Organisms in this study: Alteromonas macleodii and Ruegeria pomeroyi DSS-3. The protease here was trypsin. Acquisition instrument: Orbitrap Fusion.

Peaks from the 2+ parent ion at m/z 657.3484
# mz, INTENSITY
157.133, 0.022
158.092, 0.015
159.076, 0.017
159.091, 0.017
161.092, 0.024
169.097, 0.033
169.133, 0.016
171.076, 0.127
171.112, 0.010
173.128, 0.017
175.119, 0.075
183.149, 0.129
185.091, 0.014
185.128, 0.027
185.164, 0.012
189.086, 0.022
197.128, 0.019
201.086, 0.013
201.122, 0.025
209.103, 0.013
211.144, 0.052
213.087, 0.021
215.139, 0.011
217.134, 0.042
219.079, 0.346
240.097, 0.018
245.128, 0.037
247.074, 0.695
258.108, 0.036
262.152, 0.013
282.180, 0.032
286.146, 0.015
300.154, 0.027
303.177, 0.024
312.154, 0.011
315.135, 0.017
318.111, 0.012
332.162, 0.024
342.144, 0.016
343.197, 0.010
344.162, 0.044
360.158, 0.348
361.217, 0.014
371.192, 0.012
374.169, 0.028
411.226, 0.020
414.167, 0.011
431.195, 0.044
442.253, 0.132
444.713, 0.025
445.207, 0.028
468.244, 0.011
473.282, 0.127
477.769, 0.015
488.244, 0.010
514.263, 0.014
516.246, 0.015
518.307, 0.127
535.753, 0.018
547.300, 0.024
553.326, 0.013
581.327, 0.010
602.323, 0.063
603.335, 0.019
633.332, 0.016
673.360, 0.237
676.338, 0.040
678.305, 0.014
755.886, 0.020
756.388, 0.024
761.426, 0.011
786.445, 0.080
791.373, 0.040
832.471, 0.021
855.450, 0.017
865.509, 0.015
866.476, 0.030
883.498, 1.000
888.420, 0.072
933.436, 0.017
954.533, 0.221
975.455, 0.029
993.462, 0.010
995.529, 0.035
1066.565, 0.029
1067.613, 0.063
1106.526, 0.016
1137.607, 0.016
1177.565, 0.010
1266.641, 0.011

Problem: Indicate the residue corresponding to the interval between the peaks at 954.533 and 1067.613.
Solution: Subtraction gives 113.080, which matches the residue mass of leucine or isoleucine (L/I) (113.084).

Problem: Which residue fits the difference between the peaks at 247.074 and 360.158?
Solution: Peak-to-peak difference 113.084; matches leucine or isoleucine (L/I), residue mass 113.084.

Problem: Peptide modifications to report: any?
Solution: The answer is no.

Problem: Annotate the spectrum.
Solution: 175.119 y1 +R; 303.177 y3 +GA; 473.282 y5 +GL; 602.323 y6 +E; 673.360 y7 +A; 786.445 y8 +I; 883.498 y9 +P; 442.253 y9²⁺; 954.533 y10 +A; 477.769 y10²⁺; 1067.613 y11 +L; 247.074 b2 +DM; 360.158 b3 +L; 431.195 b4 +A; 158.092 y1-NH3; 286.146 y3-NH3; 866.476 y9-NH3; 342.144 b3-H2O; 219.079 a2; 332.162 a3; 157.133 internal LA-CO; 169.097 internal AP; 171.112 internal GL; 183.149 internal PI-CO; 185.128 internal LA; 201.086 internal AE; 211.144 internal PI; 240.097 internal AEG-H2O; 258.108 internal AEG; 282.180 internal LAP; 300.154 internal EGL; 371.192 internal IAEG; 411.226 internal PIAE; 468.244 internal PIAEG; 581.327 internal PIAEGL

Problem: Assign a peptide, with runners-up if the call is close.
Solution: DMLAPIAEGLGAR
Est. probability: 0.99
Other possibilities: none found

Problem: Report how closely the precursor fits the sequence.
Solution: Calculation gives m/z 657.3477, hence an error of +1.0 ppm.

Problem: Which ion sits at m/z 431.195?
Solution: At m/z 431.195: b4, corresponding to the first 4 residues (DMLA), charge 1+.

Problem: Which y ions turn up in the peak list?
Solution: y1, y3, y5, y6, y7, y8, y9, y10 and y11.

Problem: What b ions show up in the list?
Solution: b2, b3 and b4.